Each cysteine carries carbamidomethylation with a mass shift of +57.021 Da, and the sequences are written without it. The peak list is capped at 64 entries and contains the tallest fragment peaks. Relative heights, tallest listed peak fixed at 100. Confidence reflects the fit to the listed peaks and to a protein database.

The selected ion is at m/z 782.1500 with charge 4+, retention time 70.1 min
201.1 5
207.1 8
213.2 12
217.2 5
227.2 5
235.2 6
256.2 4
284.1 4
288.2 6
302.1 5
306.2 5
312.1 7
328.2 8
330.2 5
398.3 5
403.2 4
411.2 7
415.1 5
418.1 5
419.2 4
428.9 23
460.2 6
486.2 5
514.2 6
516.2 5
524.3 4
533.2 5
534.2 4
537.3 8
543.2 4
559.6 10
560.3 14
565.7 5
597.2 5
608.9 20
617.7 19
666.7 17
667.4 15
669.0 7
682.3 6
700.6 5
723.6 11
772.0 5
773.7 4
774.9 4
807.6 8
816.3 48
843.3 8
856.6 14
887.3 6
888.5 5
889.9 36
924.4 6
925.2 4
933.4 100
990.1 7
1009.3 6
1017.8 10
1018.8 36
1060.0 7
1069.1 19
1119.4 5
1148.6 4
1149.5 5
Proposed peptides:
1. VIDTLGEDFTGLSFANLVDFDALFGHRR	very high, 99%
Mods: none | Elemental formula: C142H213N37O43 | Calculated monoisotopic mass: 3124.5618 Da | Precursor error: +2.9 ppm | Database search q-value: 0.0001 | Source protein: Phosphopentomutase (drm, P46353) | Position in protein: 268-295 | Taxon: Bacillus subtilis | Neutral mass: 3124.571 Da
Interpreted peaks: [(213.2, "b2"), (328.2, "b3"), (411.2, "b4-H2O"), (428.9, "y7^2"), (524.3, "b5-H2O"), (560.3, "y9^2"), (617.7, "y10^2"), (666.7, "y11^2"), (723.6, "y12^2"), (816.3, "y14^2"), (843.3, "b8 or y22^3"), (856.6, "y7"), (889.9, "y15^2"), (933.4, "y16^2"), (1017.8, "y18^2"), (1148.6, "b11")]

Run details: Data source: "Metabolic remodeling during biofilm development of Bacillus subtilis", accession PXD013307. The sample was taken from Bacillus subtilis subsp. subtilis NCIB 3610 = ATCC 6051 = DSM 10. The sample: strain: NCIB 3610; material: pellicle biofilm cells; time: 32 h. Protease used: trypsin. Fragmentation = HCD. The fragment scans are low resolution (about ±0.5 m/z).